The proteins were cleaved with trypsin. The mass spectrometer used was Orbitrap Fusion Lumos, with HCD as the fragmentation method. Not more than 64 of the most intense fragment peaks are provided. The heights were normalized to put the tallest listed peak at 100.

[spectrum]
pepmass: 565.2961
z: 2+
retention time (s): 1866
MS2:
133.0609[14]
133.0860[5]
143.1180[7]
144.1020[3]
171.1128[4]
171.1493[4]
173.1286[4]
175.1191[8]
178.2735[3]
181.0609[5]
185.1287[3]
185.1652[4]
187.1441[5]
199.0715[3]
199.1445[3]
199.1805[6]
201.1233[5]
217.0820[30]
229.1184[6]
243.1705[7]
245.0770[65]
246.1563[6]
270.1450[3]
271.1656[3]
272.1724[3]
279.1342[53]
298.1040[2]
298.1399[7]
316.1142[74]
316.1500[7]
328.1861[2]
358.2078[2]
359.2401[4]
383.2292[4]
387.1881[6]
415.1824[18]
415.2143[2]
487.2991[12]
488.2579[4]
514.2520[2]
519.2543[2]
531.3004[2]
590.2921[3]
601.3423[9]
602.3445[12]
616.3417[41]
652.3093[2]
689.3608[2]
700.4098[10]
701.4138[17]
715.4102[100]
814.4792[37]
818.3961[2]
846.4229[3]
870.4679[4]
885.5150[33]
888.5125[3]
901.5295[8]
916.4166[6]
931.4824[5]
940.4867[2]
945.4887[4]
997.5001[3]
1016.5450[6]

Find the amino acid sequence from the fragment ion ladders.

Since the precursor at m/z 565.2961 has charge 2+, its neutral mass is 1128.578 Da.

Reading the y ions from the C-terminus, with water plus a proton (19.018) as the start:
y1 175.1191: +156.1013 = R
y2 246.1563: +71.0372 = A
y3 359.2401: +113.0838 = L/I
y4 487.2991: +128.0590 = Q
y5 616.3417: +129.0426 = E
y6 715.4102: +99.0685 = V
y7 814.4792: +99.0690 = V
y8 885.5150: +71.0358 = A
How far from the last y ion to MH+? 244.07 = a gap, perhaps D + E, or M(+15.99) + P

b ladder (N-terminus first), start = proton (1.007):
b2 245.0770: +244.0697 = a gap, perhaps D + E, or M(+15.99) + P
b3 316.1142: +71.0372 = A
b4 415.1824: +99.0682 = V
b5 514.2520: +99.0696 = V

Result: [gap 244.0697]AVVEQLAR, incomplete where a mass is shown. L = Leu or Ile.

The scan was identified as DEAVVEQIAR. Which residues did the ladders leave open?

The gap of 244.0697 is DE, calculated 244.070.
Whole peptide: calculated 1128.578 Da, measured 1128.578.

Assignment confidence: very strong
Ions assigned: internal-AV-CO = 143.12, internal-AV = 171.11, internal-VV-CO = 171.15, y(1) = 175.12, internal-IA = 185.13, internal-VV = 199.14, internal-VE-CO = 201.12, a(2) = 217.08, internal-VE = 229.12, b(2) = 245.08, y(2) = 246.16, b(3)-H2O = 298.10, b(3) = 316.11, internal-VVE = 328.19, y(6)²⁺ = 358.21, y(3) = 359.24, a(4) = 387.19, b(4) = 415.18, y(4) = 487.30, b(5) = 514.25, y(5) = 616.34, y(6) = 715.41, y(7) = 814.48, y(8) = 885.52